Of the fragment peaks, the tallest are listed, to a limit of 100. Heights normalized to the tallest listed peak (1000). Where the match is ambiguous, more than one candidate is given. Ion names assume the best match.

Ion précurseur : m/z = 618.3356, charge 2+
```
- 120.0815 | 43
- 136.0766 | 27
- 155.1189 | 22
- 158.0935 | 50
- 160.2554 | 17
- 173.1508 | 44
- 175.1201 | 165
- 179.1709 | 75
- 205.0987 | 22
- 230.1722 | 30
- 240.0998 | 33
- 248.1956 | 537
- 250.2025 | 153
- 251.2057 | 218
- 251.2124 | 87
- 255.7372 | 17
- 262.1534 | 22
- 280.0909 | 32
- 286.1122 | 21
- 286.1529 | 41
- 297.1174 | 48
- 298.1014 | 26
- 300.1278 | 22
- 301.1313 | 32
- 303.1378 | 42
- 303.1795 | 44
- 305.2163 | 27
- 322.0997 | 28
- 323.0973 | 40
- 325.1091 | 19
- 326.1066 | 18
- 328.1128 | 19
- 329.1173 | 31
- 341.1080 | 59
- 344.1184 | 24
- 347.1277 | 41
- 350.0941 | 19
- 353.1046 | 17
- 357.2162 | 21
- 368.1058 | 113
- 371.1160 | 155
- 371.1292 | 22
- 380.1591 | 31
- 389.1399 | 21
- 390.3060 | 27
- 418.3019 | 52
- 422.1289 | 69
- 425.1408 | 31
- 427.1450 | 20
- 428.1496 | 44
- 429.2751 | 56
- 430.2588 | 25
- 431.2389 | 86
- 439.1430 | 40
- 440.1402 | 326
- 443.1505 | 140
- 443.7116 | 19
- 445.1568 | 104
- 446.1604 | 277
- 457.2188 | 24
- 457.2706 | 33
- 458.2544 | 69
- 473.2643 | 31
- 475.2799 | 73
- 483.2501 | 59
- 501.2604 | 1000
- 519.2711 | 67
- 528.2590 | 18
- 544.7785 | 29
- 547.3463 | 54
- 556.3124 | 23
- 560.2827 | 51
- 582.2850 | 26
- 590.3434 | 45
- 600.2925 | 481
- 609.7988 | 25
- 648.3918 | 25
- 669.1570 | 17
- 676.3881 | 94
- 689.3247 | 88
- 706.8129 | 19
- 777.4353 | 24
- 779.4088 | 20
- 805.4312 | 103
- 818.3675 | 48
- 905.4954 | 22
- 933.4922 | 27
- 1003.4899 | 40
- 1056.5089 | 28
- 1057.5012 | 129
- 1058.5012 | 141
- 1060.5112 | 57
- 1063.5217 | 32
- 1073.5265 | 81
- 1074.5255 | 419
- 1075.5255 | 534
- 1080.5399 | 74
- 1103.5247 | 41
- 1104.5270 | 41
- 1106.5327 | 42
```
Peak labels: y1 +R at 175.1201, y2 +Q at 303.1795, y3 +Q at 431.2389, y4 +E at 560.2827, y5 +E at 689.3247, y6 +E at 818.3675, b1 +[TMTpro]-L at 418.3019, b2 +E at 547.3463, b3 +E at 676.3881, b4 +E at 805.4312, b5 +Q at 933.4922, y1-NH3 at 158.0935, y2-NH3 at 286.1529, a1 at 390.3060, a3 at 648.3918, a4 at 777.4353, a5 at 905.4954, tag ion at 305.2163
Sequences that fit:
1) [TMTpro]-LEEEQQR (90%)
Modified residues: a TMTpro tag on the N-terminus; Elemental formula: C45[13C]7H87N13[15N]2O19; Calculated monoisotopic mass: 1234.6478 Da; Error: +7.1 ppm

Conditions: Organism: Mus musculus. Experimental condition: run type: fraction series; material: hippocampus; fraction: 11. enzyme=trypsin. The instrument in this experiment was Orbitrap Exploris 480; ions were fragmented by HCD.